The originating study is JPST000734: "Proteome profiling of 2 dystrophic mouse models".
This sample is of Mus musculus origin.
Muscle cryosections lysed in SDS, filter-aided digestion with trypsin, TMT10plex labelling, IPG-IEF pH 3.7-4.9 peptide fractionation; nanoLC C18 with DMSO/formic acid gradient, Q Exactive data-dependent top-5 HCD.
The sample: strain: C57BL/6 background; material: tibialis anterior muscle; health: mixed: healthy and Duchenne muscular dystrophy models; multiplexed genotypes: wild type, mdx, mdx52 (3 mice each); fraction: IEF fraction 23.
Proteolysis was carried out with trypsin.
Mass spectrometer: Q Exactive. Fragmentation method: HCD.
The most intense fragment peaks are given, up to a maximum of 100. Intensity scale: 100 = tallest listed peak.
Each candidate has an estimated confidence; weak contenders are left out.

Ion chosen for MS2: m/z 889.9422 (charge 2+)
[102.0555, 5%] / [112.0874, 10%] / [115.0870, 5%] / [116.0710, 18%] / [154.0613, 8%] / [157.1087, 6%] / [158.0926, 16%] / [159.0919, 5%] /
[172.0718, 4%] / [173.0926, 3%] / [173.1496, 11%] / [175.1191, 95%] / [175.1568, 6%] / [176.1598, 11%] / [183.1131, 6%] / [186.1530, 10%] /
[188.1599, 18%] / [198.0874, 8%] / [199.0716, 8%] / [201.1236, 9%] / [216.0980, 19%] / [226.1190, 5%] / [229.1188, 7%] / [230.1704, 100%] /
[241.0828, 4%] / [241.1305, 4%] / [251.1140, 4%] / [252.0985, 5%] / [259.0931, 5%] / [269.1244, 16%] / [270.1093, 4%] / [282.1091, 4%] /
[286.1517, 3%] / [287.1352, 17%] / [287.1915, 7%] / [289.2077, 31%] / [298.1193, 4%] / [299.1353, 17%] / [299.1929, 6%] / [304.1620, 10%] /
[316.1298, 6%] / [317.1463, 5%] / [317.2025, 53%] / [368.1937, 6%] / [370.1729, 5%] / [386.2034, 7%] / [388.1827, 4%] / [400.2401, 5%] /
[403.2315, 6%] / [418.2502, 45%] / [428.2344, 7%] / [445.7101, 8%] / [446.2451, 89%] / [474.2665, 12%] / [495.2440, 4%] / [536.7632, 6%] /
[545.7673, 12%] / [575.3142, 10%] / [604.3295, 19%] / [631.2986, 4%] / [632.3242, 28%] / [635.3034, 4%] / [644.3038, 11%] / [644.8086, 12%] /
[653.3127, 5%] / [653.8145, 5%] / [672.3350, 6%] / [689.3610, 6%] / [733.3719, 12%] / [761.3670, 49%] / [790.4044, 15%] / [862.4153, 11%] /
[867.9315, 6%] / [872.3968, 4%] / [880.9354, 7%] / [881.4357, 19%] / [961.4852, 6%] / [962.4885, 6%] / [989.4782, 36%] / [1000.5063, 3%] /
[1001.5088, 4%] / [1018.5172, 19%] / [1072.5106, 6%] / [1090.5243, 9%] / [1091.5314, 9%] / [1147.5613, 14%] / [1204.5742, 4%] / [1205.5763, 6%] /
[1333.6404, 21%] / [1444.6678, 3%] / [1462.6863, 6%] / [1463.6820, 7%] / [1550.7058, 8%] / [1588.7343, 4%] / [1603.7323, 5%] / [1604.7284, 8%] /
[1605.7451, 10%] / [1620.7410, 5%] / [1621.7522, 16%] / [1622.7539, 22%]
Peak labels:
230.17,tag ion
175.12,y1
446.25,b2
317.20,b1
761.37,b4
418.25,a2
989.48,b6
289.21,a1
632.32,b3
1333.64,y11
216.10,int(TN)
881.44,precursor-NH3(2+)
1018.52,y9
604.33,a3
287.14,y2-NH3
299.14,int(TNT-H2O)
158.09,y1-NH3
790.40,y7
1147.56,y10
733.37,a4
474.27,y4
112.09,imm R-NH3
304.16,y2
575.31,y5
201.12,int(VT)
1091.53,b7 iso1
1090.52,b7
198.09,int(TN-H2O)
1463.68,y12 iso1
428.23,b2-H2O
386.20,y3-NH3
880.94,precursor-H2O(2+)
229.12,int(EV)
157.11,y1-H2O
1072.51,b7-H2O
1205.58,b8 iso1
1462.69,y12
962.49,a6 iso1
672.34,y6-NH3
689.36,y6
961.49,a6
403.23,y3
183.11,int(VT-H2O)
316.13,int(EW)
159.09,imm W
102.06,imm E
259.09,int(EE)
317.15,int(TNT)
1001.51,y9-H2O iso1
1204.57,b8
241.08,int(EE-H2O)
872.40,b5-H2O
298.12,int(EW-H2O)
388.18,int(TNTA)
1000.51,y9-H2O
1444.67,y12-H2O
173.09,int(TA)
286.15,y2-H2O
Peptide: (+229.16)-SEWEEVTNTAVER
Reliability: firm
Could also be: none found
Modified residues: a TMT 6/10/11-plex tag on the N-terminus
Molecular formula: C73[13C]4H120N19[15N]O28
Monoisotopic mass: 1777.8685 Da
Mass error: +0.7 ppm
Share of listed intensity explained: 74%
Backbone bonds with an ion: 11 of 12
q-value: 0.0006
Species: Mus musculus
Measured neutral mass: 1777.870 Da
Residues the ladder does not order: E5-V6